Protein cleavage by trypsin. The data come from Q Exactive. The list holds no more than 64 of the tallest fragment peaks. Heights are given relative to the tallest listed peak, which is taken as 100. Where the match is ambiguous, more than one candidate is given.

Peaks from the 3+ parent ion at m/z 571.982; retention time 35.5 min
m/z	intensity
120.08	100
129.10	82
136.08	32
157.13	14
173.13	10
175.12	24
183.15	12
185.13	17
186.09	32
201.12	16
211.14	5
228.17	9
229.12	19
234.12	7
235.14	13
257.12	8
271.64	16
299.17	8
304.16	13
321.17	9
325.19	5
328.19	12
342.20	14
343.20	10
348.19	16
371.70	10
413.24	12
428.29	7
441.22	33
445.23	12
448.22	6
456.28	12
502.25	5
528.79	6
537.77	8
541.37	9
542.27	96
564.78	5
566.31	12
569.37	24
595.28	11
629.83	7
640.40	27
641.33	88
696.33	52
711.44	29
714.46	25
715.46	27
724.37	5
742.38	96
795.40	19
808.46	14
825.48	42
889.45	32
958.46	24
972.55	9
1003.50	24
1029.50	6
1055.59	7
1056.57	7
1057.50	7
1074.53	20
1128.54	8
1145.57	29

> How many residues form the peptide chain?
15 residues.

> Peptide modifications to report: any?
No reportable modification.

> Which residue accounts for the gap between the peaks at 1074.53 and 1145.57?
The separation is 71.04, consistent with alanine (A) at residue mass 71.04.

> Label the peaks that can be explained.
imm F (120.08), int(IA-CO) (157.13), int(TV-CO) (173.13), y_1 (175.12), int(IA) (185.13), int(AN) (186.09), int(TV) (201.12), b_2-NH3 (211.14), b_2 (228.17), int(DL) (229.12), int(AAN) (257.12), y_4^2 (271.64), y_2 (304.16), y_5^2 (321.17), b_3-H2O (325.19), int(VDL) (328.19), int(DLI) (342.20), b_3 (343.20), int(FTV) (348.19), y_6^2 (371.70), int(DLIA) (413.24), a_4 (428.29), y_3 (441.22), y_7^2 (445.23), b_4 (456.28), y_8^2 (502.25), b_10-NH3^2 (528.79), y_9^2 (537.77), a_5 (541.37), y_4 (542.27), y_10-NH3^2 (564.78), parent-NH3^3 (566.31), b_5 (569.37), y_11^2 (629.83), b_6 (640.40), y_5 (641.33), b_7 (711.44), y_6-H2O (724.37), y_6 (742.38), b_8-NH3 (808.46), b_8 (825.48), y_7 (889.45), b_9 (972.55), y_8 (1003.50), b_10-H2O (1055.59), b_10-NH3 (1056.57), y_9-NH3 (1057.50), y_9 (1074.53), y_10-NH3 (1128.54), y_10 (1145.57)

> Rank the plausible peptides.
1) KVDLIAANFTVTHER (99%)

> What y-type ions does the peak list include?
y1, y2, y3, y4, y5, y6, y7, y8, y9, y10 and y11.

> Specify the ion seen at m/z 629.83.
m/z 629.83 represents y_11^2, namely the last 11 residues (IAANFTVTHER), charge 2+.